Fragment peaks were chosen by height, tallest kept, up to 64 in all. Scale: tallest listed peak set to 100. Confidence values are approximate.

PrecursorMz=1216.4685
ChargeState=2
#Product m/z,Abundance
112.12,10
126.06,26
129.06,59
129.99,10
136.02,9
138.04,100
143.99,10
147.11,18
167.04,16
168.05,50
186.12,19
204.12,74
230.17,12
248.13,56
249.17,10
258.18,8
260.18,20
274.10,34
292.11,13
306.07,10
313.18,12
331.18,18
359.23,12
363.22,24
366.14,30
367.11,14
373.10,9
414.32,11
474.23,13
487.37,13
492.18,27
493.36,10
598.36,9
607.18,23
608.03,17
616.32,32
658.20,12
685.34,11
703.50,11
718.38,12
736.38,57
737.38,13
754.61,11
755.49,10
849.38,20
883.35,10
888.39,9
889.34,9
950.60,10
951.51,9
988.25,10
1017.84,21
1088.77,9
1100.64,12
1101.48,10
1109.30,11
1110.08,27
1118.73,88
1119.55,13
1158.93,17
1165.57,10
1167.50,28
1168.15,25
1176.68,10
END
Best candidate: SDGVKESS[Phospho]ES[Phospho]TNTTIEDEDTK, less likely; else SDGVKESS[Phospho]EST[Phospho]NTTIEDEDTK, less likely; else SDGVKESSES[Phospho]T[Phospho]NTTIEDEDTK, less likely; else SDGVKES[Phospho]S[Phospho]ESTNTTIEDEDTK, less likely
Same sequence; the site is what is uncertain.
Measured neutral mass: 2430.922 Da
Annotation under the best match: 147.11 y1 | 248.13 y2 | 363.22 y3 | 492.18 y4 | 607.18 y5 | 736.38 y6 | 849.38 y7 | 1165.57 y10 | 260.18 b3 | 359.23 b4 | 487.37 b5 | 616.32 b6 | 129.06 y1-H2O | 230.17 y2-H2O | 474.23 y4-H2O | 598.36 b6-H2O | 685.34 b7-H2O | 331.18 a4 | 1167.50 precursor-H3PO4++ | 493.36 y4 13C | 737.38 y6 13C

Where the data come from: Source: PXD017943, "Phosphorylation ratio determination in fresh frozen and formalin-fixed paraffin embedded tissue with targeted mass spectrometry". Taxonomy: Homo sapiens. Recorded for this sample: material: fresh frozen brain tissue; clinical group: normal brain. The measurements were made on Orbitrap Fusion Lumos. Low-resolution MS/MS; allow 0.5 m/z on fragment masses.